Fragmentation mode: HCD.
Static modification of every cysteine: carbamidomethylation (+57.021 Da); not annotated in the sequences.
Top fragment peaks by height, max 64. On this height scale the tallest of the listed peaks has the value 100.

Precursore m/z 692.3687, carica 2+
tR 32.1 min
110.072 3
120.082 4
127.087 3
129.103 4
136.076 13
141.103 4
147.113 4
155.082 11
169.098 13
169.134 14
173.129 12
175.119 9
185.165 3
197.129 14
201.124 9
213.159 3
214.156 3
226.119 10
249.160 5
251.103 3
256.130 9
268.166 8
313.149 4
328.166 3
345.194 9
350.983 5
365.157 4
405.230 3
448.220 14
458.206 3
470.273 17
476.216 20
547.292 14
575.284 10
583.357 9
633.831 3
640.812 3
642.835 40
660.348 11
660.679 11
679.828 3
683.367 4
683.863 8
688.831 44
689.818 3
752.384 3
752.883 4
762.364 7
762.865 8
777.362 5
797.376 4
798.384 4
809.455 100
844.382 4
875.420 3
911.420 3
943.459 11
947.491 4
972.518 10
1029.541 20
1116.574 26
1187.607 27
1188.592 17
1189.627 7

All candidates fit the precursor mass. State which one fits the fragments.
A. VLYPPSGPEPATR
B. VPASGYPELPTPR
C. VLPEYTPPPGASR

Choice B, VPASGYPELPTPR. Match counts for b and y ions: 3 for A, 13 for B and 3 for C.

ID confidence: 99%
Interpreted peaks: 175.119 y1; 470.273 y4; 583.357 y5; 809.455 y7; 405.230 y7^2; 972.518 y8; 1029.541 y9; 1116.574 y10; 1187.607 y11; 642.835 y12^2; 197.129 b2; 268.166 b3; 575.284 b6; 633.831 y12-18^2; 169.134 a2; 547.292 a6; 683.367 prec-18^2; 683.863 prec-17^2; 141.103 PA-28 internal; 169.098 PA internal; 256.130 PAS internal; 313.149 PASG internal; 476.216 PASGY internal; 136.076 immonium Y